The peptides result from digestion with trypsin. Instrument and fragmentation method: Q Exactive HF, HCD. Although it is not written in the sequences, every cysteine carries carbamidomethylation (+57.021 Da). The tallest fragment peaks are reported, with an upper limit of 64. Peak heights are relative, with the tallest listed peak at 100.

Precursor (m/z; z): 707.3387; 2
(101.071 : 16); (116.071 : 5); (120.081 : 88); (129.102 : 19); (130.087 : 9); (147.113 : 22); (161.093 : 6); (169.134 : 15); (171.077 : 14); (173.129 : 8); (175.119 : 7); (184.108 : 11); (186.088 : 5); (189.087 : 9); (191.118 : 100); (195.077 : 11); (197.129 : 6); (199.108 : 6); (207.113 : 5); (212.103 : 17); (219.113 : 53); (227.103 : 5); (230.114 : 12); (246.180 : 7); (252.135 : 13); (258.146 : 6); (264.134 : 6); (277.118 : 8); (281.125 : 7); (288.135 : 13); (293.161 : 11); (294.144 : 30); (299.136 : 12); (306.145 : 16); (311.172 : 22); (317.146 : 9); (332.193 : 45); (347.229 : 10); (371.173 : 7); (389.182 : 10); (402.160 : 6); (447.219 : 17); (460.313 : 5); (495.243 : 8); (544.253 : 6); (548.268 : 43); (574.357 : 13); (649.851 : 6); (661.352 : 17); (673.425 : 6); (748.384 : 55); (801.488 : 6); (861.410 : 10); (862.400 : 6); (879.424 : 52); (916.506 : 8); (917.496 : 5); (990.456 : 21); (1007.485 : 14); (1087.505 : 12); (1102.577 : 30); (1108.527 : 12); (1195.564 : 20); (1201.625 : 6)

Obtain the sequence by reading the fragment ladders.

Precursor neutral mass is 1412.663 Da (m/z 707.3387, charge state 2+).

y fragments, read from the C-terminus, starting with one water and one proton (19.018):
y1 147.113: +128.095 = K
y3 332.193: +185.080 = a gap that could be A + N, or G + Q
y4 447.219: +115.026 = D
y5 548.268: +101.049 = T
y6 661.352: +113.084 = L/I
y7 748.384: +87.032 = S
y8 879.424: +131.040 = M
y9 1007.485: +128.061 = Q
y10 1108.527: +101.042 = T
y11 1195.564: +87.037 = S
Difference between MH+ and the last y ion: 218.11 = a gap that could be A + F

b-ion ladder, read starting at the N-terminus, from a single proton (1.007):
b2 219.113: +218.106 = a gap that could be A + F
b3 306.145: +87.032 = S

That gives <218.106>STQMSLTD<185.080>K; these steps do not settle the rest. L = Leu or Ile.

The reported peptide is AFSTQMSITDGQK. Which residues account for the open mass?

218.106 = AF (calculated 218.106)
185.080 = GQ (calculated 185.080)
Whole peptide: calculated 1412.661 Da, measured 1412.663.

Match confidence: near certain, 99%
Annotation: 101.071: imm Q, 120.081: imm F, 129.102: y1-H2O+, 130.087: y1-NH3+, 147.113: y1+, 161.093: ST-CO internal, 171.077: ST-H2O internal, 186.088: GQ internal, 189.087: ST internal, 191.118: a2+, 219.113: b2+, 230.114: TQ internal, 258.146: y2-NH3+, 288.135: b3-H2O+, 299.136: STQ-H2O internal, 306.145: b3+, 317.146: STQ internal, 332.193: y3+, 389.182: b4-H2O+, 402.160: TDGQ internal, 447.219: y4+, 495.243: y9-H2O++, 548.268: y5+, 661.352: y6+, 748.384: y7+, 861.410: y8-H2O+, 862.400: y8-NH3+, 879.424: y8+, 990.456: y9-NH3+, 1007.485: y9+, 1108.527: y10+, 1195.564: y11+
Looks chimeric with: NPVGEDQVNLTVK (2+), giving 212.103: b2+, 246.180: y2+, 311.172: b3+, 347.229: y3+, 460.313: y4+, 574.357: y5+, 673.425: y6+, 801.488: y7+, 916.506: y8+, 1102.577: y10+